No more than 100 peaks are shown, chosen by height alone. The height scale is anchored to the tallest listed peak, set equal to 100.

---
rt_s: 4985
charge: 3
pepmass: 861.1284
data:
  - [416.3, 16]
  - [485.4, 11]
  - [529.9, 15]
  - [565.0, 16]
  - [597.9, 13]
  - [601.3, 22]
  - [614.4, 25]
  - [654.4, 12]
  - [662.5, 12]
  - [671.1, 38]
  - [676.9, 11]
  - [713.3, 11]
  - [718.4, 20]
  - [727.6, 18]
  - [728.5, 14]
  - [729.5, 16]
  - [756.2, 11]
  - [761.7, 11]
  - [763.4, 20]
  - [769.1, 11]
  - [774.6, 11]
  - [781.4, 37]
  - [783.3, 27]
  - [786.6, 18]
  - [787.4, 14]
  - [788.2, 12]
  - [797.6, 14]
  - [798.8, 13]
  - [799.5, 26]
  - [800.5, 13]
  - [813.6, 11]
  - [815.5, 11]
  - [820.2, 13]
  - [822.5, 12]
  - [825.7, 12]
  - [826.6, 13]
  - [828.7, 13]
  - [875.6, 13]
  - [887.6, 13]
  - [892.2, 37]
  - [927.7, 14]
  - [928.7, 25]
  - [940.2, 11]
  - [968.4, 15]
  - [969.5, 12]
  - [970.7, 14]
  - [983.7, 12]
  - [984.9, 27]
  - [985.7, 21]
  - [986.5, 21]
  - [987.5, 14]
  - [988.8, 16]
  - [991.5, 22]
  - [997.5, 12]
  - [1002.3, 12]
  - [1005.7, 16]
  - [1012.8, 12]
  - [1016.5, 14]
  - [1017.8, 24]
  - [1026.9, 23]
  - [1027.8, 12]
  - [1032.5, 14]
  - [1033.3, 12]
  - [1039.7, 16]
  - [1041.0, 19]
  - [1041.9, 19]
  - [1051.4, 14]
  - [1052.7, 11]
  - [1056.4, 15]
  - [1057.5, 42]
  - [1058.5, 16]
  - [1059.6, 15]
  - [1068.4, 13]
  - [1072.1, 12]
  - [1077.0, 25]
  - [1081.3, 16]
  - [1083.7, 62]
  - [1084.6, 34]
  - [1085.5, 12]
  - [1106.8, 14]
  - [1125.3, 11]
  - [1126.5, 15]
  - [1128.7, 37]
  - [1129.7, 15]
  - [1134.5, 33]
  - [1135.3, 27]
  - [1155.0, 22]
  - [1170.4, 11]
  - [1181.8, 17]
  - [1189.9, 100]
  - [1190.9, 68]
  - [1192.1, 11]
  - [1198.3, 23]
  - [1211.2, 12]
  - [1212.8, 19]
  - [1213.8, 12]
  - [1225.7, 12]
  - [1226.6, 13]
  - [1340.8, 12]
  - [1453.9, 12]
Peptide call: SNIDALLSRLEQIAAEQKANPDGK - 90%
Modifications: none
Calculated monoisotopic mass: 2580.3507 Da
Mass error: +4.9 ppm
Bonds covered: 15 of 23
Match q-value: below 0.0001
Protein match: RNA-binding protein Raly (RALY, Q9UKM9)
Precursor neutral mass: 2580.363 Da
What each peak is: 416.3 = y4, 601.3 = y6, 614.4 = b6, 671.1 = b12++, 727.6 = b13++ or b7, 729.5 = y7, 970.7 = b9, 984.9 = y18++, 986.5 = y9, 987.5 = y9 isotope, 1026.9 = b19++, 1041.0 = y19++, 1057.5 = y10, 1058.5 = y10 isotope, 1077.0 = y20++, 1083.7 = b10 or b20++, 1128.7 = y11, 1129.7 = y11 isotope, 1134.5 = y21++, 1189.9 = b22++, 1212.8 = b11, 1213.8 = b11 isotope, 1340.8 = b12, 1453.9 = b13

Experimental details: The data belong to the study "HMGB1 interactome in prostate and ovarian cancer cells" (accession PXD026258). The sample is from Homo sapiens. The protein sample was treated with trypsin for digestion. Precursors were fragmented using CID; instrument: LTQ Orbitrap Velos. MS2 resolution: low (0.5 m/z tolerance).